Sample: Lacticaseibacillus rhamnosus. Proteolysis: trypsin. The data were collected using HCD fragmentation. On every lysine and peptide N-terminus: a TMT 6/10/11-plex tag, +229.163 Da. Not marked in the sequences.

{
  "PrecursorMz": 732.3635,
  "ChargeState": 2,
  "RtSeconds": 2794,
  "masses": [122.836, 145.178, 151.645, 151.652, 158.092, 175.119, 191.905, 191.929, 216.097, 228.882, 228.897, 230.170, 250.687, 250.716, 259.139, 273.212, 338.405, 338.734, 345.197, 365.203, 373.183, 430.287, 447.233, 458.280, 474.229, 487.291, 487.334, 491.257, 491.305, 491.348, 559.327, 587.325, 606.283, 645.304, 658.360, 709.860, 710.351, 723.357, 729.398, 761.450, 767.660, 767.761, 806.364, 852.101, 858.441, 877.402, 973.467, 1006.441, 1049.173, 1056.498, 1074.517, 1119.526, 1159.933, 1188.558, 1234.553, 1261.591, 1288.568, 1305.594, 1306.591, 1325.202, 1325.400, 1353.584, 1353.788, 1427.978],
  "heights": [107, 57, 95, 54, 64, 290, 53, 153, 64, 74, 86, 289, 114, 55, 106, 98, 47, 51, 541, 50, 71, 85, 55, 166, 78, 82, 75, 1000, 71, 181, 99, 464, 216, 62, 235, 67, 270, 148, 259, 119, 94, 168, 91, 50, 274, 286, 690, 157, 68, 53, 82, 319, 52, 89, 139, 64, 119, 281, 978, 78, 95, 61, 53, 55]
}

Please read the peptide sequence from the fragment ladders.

Neutral mass 1462.712 Da (precursor m/z 732.3635, 2+).

Here is the y series, read from the C-terminus and starting from water plus a proton (19.018):
y1 175.119: +156.101 = R
y? 491.257: +316.138 = a gap, left open
y? 606.283: +115.026 = D
y? 806.364: +200.081 = possibly A + E, or C + P (order not shown)
y? 877.402: +71.038 = A
y? 1006.441: +129.039 = E
y? 1119.526: +113.085 = L/I
Going from the last y ion to the whole peptide (MH+): 344.19 = D with the terminal +229.16

b ions, from the N-terminus, starting at a proton (1.007):
b1 345.197: +344.190 = D with the terminal +229.16
b2 458.280: +113.083 = L/I
b3 587.325: +129.045 = E
b4 658.360: +71.035 = A
b5 729.398: +71.038 = A
b6 858.441: +129.043 = E
b7 973.467: +115.026 = D
b8 1074.517: +101.050 = T
b9 1188.558: +114.041 = N
What remains between the final b ion and the whole peptide (MH+, less water)? 257.15 = possibly R + T (order not shown)

Given the precursor mass, the b ion at 1188.558 and the y ion at 175.119 break bonds that are 101.05 apart: T

DLEAAEDTNTR, calculated mass 1462.710 Da, is the peptide that was matched. Note that the steps do not separate L from I.

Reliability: 0.99
What each peak is: 158.092 (y1-NH3) | 175.119 (y1) | 216.097 (int TN) | 230.170 (tag ion) | 259.139 (y2-NH3) | 345.197 (b1) | 373.183 (y3-NH3) | 430.287 (a2) | 458.280 (b2) | 474.229 (y4-NH3) | 491.257 (y4) | 559.327 (a3) | 587.325 (b3) | 606.283 (y5) | 658.360 (b4) | 723.357 (prec-H2O^2) | 729.398 (b5) | 806.364 (y7) | 858.441 (b6) | 877.402 (y8) | 973.467 (b7) | 1006.441 (y9) | 1056.498 (b8-H2O) | 1074.517 (b8) | 1119.526 (y10) | 1188.558 (b9)